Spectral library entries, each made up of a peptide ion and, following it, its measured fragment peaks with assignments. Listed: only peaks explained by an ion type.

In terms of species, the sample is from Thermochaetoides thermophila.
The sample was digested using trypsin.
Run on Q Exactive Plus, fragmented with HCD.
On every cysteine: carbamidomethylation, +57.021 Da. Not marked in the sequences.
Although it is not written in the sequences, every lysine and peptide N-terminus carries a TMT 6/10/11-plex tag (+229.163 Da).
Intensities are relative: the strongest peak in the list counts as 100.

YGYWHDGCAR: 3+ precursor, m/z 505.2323
110.071	66 imm(H)
112.087	4 imm(R-NH3)
136.075	14 imm(Y)
158.092	6 y1-NH3
159.091	49 imm(W)
175.119	23 y1
229.129	4 y2-NH3
230.170	17 cleaved tag
246.155	3 y2
253.092	8 HD internal
333.085	3 DGC internal
358.150	32 y6²⁺
365.237	4 a1
393.232	8 b1
442.676	7 y7-NH3²⁺
450.254	37 b2
463.207	70 y4
468.731	4 b5²⁺
526.244	9 b6²⁺
554.755	3 b7²⁺
578.234	100 y5
585.322	42 a3
613.317	93 b3
715.293	48 y6
771.401	28 a4
799.397	37 b4
901.370	5 y7
Confidence: confident, 99%

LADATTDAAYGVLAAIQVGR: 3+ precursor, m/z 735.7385
136.075	80 imm(Y)
175.119	14 y1
217.081	10 TD internal
230.170	28 cleaved tag
232.139	11 y2
331.207	10 y3
459.266	15 y4
529.316	17 b3
572.351	34 y5
600.355	30 b4
643.387	66 y6
683.394	11 b5-H2O
701.400	30 b5
714.424	99 y7
827.508	100 y8
917.475	50 b7
926.578	17 y9
983.598	73 y10
988.511	41 b8
1059.549	91 b9
1146.661	31 y11
1279.632	24 b11
Confidence: confident, 99%